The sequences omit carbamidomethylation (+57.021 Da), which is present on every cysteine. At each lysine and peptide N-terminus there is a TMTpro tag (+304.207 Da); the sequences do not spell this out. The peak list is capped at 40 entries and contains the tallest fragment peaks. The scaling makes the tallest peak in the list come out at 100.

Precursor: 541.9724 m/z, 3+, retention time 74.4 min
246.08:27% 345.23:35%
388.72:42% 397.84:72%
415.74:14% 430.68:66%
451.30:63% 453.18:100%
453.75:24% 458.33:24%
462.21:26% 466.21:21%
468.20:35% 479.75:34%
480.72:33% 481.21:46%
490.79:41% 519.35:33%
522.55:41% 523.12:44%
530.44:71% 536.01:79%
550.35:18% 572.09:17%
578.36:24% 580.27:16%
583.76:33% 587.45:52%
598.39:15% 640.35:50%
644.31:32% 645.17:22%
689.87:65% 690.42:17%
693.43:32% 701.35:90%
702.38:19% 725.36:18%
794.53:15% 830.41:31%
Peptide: FQLTEGGELVAR, secure
Mods: only the fixed ones | Molecular formula: C66[13C]7H119N17[15N]2O22 | Precursor mass error: +0.1 ppm | Order not shown by the fragments: F1-Q2
What each peak is:
246.08:27%(y2) 345.23:35%(y3)
388.72:42%(n/a) 397.84:72%(n/a)
415.74:14%(y8++) 430.68:66%(n/a)
451.30:63%(n/a) 453.18:100%(n/a)
453.75:24%(n/a) 458.33:24%(y4)
462.21:26%(b5++) 466.21:21%(y9++)
468.20:35%(n/a) 479.75:34%(n/a)
480.72:33%(n/a) 481.21:46%(n/a)
490.79:41%(b6++) 519.35:33%(b7++)
522.55:41%(n/a) 523.12:44%(y10++)
530.44:71%(n/a) 536.01:79%(parent-H2O+++)
550.35:18%(n/a) 572.09:17%(n/a)
578.36:24%(n/a) 580.27:16%(b2)
583.76:33%(b8++) 587.45:52%(n/a)
598.39:15%(n/a) 640.35:50%(b9++)
644.31:32%(y6) 645.17:22%(n/a)
689.87:65%(b10++) 690.42:17%(n/a)
693.43:32%(b3) 701.35:90%(y7)
702.38:19%(y7 13C) 725.36:18%(b11++)
794.53:15%(b4) 830.41:31%(y8)

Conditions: Taxonomy: Streptomyces formicae. Sample details: material: whole-cell biomass; medium: SFM agar; time: 5 days growth. The digestion used trypsin. Acquisition details: instrument Orbitrap Eclipse, fragmentation CID. MS2 resolution: low (0.5 m/z tolerance).